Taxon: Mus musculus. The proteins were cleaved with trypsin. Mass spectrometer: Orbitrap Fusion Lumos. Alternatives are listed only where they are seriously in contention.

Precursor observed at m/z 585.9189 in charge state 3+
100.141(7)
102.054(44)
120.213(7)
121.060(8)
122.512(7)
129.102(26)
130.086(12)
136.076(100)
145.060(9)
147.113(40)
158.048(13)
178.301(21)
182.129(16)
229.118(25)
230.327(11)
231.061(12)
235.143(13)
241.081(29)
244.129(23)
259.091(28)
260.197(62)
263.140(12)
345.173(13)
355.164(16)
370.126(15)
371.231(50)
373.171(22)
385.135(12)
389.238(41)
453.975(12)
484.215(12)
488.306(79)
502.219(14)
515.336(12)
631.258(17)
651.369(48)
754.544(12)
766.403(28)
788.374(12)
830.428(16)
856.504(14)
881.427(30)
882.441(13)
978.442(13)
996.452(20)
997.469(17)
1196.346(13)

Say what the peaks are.
102.054 (Imm-E); 129.102 (y1-H2O+); 130.086 (y1-NH3+); 136.076 (Imm-Y); 145.060 (b2+); 147.113 (y1+); 229.118 (int. VE); 231.061 (int. DD); 235.143 (int. YV-CO); 241.081 (int. EE-H2O); 244.129 (b3+); 259.091 (int. EE); 260.197 (y2+); 263.140 (int. YV); 355.164 (b4-H2O+); 371.231 (y3-H2O+); 373.171 (b4+); 389.238 (y3+); 488.306 (y4+); 502.219 (b5+); 631.258 (b6+); 651.369 (y5+); 766.403 (y6+); 881.427 (y7+); 978.442 (y8-H2O+); 996.452 (y8+)

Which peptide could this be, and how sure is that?
SGVEEEEDDDYVELK 99%

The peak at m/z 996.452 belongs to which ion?
The ion at m/z 996.452 is y8+, corresponding to the last 8 residues (DDDYVELK), charge 1+.

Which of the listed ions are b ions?
b2, b3, b4, b5 and b6.

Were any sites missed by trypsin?
No.

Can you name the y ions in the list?
y1, y2, y3, y4, y5, y6, y7 and y8.